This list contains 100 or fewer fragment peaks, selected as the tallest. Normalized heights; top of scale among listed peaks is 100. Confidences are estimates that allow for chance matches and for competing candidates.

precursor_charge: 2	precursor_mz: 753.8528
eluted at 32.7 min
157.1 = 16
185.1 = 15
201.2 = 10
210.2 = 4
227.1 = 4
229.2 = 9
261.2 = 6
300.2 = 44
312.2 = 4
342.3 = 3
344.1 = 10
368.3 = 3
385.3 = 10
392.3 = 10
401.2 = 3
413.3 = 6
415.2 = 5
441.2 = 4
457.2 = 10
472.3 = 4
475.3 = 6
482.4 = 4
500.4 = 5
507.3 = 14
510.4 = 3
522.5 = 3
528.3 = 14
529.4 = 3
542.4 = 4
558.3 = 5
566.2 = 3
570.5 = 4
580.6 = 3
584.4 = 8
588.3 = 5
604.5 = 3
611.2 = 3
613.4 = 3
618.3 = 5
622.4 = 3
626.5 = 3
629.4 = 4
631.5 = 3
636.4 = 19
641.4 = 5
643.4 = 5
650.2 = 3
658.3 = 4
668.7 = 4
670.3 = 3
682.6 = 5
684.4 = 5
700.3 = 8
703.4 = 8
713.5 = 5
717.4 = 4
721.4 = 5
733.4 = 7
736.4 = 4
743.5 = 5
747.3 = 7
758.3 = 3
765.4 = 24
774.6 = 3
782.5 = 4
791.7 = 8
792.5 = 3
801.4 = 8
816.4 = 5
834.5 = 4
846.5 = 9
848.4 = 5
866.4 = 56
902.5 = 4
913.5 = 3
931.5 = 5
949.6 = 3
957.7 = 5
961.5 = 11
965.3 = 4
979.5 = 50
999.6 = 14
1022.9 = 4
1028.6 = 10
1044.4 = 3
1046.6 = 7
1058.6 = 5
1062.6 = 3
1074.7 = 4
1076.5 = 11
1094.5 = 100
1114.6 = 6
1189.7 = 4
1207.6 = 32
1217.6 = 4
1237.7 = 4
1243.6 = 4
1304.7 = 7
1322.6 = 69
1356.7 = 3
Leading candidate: ALDIDLTEEDMNK
Confidence: about even
Competing matches: ALDLDLTEEDMNK - about even
Leucine and isoleucine cannot be told apart here.
Peak assignments (best match):
157.1  a2
185.1  b2
261.2  y2
300.2  b3
385.3  a4
392.3  y3
413.3  b4
500.4  a5
507.3  y4
510.4  b5-H2O
528.3  b5
529.4  b5 isotope
613.4  a6
618.3  y5-H2O
636.4  y5
641.4  b6
747.3  y6-H2O
765.4  y6
848.4  y7-H2O
866.4  y7
961.5  y8-H2O
979.5  y8
1076.5  y9-H2O
1094.5  y9
1207.6  y10
1304.7  y11-H2O
1322.6  y11

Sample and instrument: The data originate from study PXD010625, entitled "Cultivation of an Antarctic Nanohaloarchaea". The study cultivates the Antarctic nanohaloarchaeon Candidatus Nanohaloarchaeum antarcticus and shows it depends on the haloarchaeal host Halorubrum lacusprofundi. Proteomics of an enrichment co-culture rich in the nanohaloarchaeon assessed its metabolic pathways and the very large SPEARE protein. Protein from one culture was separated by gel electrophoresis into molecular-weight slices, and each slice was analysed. The peptides come from proteins digested with trypsin. Source instrument: Orbitrap Fusion Lumos. The fragment scans are low resolution (about ±0.5 m/z).